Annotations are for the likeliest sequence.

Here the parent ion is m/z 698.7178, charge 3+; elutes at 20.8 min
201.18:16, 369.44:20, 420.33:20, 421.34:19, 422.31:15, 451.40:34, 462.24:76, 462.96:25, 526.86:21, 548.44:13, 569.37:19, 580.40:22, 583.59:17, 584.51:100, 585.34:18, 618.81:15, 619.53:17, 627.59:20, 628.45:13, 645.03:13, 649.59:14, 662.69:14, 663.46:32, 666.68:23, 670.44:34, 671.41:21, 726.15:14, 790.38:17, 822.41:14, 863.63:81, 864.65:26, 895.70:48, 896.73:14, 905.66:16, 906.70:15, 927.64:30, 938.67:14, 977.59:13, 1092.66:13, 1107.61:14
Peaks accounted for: 584.51 (b5++) | 462.24 (b3++) | 895.70 (a3) | 670.44 (y9-H2O++) | 451.40 (y1) | 927.64 (y5) | 580.40 (y2) | 526.86 (b4++) | 369.44 (b1++) | 905.66 (b3-H2O) | 822.41 (b9++ or y4-H2O)
Top candidate: [+304.2054]-K[+304.2054]ADEDSLM[+15.9949]EK[+304.2054] (confidence 0.99)
Modifications: an iTRAQ 8-plex tag on the N-terminus, an iTRAQ 8-plex tag on K1, oxidation on M8 and an iTRAQ 8-plex tag on K10
Chemical formula: C68[13C]21H152N21[15N]3O30S
Bond coverage: 6 of 9
Measured neutral mass: 2093.132 Da
Residues the ladder does not order: A2-D3, S6-M8

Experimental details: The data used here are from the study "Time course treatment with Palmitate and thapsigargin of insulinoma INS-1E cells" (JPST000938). The sample was obtained from Rattus rattus. Sample details: material: INS-1E insulinoma cells; strain: INS-1E. The proteins had been digested by trypsin. Instrument: LTQ Orbitrap Velos, CID. Expect fragment mass errors of up to 0.5 m/z.